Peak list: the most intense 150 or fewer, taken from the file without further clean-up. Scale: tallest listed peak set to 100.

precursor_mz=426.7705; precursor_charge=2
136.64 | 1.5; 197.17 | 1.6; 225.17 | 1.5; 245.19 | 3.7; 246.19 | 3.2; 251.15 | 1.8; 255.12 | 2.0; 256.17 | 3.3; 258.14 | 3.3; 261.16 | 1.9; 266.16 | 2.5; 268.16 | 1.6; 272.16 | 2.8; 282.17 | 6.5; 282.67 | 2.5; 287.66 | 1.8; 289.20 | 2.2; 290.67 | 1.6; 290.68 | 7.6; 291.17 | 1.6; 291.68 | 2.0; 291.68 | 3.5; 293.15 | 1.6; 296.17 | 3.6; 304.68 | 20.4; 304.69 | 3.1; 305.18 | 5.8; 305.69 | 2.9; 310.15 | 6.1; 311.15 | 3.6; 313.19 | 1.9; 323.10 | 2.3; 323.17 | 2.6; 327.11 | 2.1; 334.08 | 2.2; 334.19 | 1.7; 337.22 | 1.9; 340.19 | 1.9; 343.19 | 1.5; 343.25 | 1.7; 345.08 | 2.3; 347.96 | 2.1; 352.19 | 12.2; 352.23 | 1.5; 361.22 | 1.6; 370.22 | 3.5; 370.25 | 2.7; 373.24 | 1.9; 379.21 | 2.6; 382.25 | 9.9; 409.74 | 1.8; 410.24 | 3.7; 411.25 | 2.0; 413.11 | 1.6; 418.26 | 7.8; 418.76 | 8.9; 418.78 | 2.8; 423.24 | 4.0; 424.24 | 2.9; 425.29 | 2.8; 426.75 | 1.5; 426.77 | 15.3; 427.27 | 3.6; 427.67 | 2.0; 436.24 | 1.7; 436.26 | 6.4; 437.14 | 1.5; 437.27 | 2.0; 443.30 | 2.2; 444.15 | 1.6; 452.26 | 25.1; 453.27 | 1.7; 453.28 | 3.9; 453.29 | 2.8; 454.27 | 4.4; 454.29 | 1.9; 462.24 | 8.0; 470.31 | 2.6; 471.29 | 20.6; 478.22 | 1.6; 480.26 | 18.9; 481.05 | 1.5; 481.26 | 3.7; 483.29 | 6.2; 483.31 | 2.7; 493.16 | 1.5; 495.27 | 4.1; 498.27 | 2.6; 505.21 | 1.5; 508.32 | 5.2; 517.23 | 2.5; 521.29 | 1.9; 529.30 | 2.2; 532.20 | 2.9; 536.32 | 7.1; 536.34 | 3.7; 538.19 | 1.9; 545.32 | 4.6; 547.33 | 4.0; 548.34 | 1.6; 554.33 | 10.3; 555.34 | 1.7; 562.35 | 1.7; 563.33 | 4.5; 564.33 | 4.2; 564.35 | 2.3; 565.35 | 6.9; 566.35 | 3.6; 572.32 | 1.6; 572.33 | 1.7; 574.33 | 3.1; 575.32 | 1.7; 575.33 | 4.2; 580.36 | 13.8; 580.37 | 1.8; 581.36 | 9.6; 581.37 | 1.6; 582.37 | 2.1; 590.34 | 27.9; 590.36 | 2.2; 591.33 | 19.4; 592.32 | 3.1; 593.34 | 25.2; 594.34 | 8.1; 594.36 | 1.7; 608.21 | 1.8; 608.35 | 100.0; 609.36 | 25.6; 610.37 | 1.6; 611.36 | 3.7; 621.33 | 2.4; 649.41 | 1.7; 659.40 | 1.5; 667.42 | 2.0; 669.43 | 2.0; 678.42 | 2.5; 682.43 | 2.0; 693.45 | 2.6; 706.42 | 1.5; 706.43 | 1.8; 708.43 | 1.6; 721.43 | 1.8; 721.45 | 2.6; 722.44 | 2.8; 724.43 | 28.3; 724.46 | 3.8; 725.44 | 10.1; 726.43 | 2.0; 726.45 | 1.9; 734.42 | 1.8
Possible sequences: {"KGLATHIL": "confident, 98%"}
Modified residues: none; Elemental formula: C39H69N11O10; Theoretical neutral mass: 851.5229 Da; Precursor error: +4.2 ppm; Explained intensity: 50%; Bonds covered: 7 of 7; From protein: Rho family-interacting cell polarization regulator 2 (Ripor2, Q80U16); Position in protein: 296-303; Precursor neutral mass: 851.526 Da; Residues the ladder does not order: none
Peak assignments: 245.19 y2, 382.25 y3, 483.29 y4, 554.33 y5, 667.42 y6, 724.43 y7, 370.25 b4, 471.29 b5, 608.35 b6, 304.68 b6++, 721.43 b7, 361.22 b7++, 536.32 y5-H2O, 706.43 y7-H2O, 352.23 b4-H2O, 453.28 b5-H2O, 454.27 b5-NH3, 590.34 b6-H2O, 591.33 b6-NH3, 296.17 b6-NH3++, 443.30 a5, 580.36 a6, 418.26 p-NH3++, 426.77 p++, 251.15 int HI, 310.15 int ATH, 423.24 int LATH, 305.18 b6++ isotope, 427.27 p++ isotope, 581.36 a6 isotope, 582.37 a6 2nd isotope, 609.36 b6 isotope, 610.37 b6 2nd isotope, 725.44 y7 isotope, 726.45 y7 2nd isotope

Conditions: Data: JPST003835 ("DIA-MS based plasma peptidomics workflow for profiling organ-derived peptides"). Sample species: Mus musculus. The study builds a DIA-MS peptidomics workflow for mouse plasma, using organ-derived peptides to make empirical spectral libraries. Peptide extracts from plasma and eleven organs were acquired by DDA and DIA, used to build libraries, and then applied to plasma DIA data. Endogenous peptide extraction from mouse plasma (6 µL equivalent) and organs (400 µg equivalent); timsTOF HT LC-MS with DDA and DIA acquisition; some liver DDA runs compare precursor charge ranges 1-5 and 2-5. The sample: material: plasma; extract: endogenous peptide extract. No digest: the peptides were measured without adding a protease. Acquisition was done on timsTOF HT.